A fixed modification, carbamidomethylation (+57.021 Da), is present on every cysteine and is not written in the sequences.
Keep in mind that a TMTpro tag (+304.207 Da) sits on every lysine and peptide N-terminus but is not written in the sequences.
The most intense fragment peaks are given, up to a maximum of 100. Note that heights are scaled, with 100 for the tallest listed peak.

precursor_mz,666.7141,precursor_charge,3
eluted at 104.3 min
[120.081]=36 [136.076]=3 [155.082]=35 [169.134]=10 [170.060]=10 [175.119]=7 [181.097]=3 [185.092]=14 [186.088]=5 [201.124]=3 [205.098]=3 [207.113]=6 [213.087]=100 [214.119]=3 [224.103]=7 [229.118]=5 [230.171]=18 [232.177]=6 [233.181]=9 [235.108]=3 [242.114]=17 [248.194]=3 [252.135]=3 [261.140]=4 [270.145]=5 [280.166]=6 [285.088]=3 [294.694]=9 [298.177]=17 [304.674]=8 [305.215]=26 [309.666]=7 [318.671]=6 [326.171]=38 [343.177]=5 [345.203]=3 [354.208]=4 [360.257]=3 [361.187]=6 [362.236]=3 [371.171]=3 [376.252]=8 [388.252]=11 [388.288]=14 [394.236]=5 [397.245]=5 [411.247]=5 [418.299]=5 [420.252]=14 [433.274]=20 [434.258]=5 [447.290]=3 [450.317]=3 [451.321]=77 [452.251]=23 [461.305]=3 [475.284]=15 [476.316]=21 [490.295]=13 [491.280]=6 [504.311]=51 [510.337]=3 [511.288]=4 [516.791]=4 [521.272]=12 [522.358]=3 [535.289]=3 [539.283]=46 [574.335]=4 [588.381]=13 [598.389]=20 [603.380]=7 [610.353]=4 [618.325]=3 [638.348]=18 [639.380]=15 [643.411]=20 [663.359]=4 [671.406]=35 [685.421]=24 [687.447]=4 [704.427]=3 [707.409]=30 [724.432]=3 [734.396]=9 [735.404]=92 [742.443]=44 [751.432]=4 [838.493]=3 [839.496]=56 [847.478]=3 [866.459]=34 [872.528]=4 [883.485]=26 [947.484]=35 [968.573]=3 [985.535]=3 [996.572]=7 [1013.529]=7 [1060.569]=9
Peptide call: M(ox)SPVPDLVPGSFK - confident
Modified residues: oxidation on M1
Calculated mass: 1997.1153 Da
Precursor error: +2.6 ppm
Bonds covered: 10 of 12
Observed mass: 1997.120 Da
Interpreted peaks: 451.321 y1 +K | 598.389 y2 +F | 685.421 y3 +S | 742.443 y4 +G | 839.496 y5 +P | 420.252 y5^2 | 452.251 b1 +M(ox) | 539.283 b2 +S | 735.404 b4 +PV | 947.484 b6 +PD | 1060.569 b7 +L | 724.432 y4-18 | 411.247 y5-18^2 | 475.284 b2-64 | 521.272 b2-18 | 618.325 b3-18 | 671.406 b4-64 | 883.485 b6-64 | 996.572 b7-64 | 511.288 a2 | 707.409 a4 | 224.103 PGS-18 internal | 242.114 PGS internal | 326.171 PDL internal | 120.081 imm. F | 305.215 intact tag

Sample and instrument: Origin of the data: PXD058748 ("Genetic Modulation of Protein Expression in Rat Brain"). Biological source: Rattus norvegicus. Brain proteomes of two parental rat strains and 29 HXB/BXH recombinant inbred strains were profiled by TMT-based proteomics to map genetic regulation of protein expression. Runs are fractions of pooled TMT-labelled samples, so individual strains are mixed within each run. Sample conditions: material: whole brain. The digesting enzyme was trypsin. The measurements used Orbitrap Fusion as the mass spectrometer and HCD for fragmentation.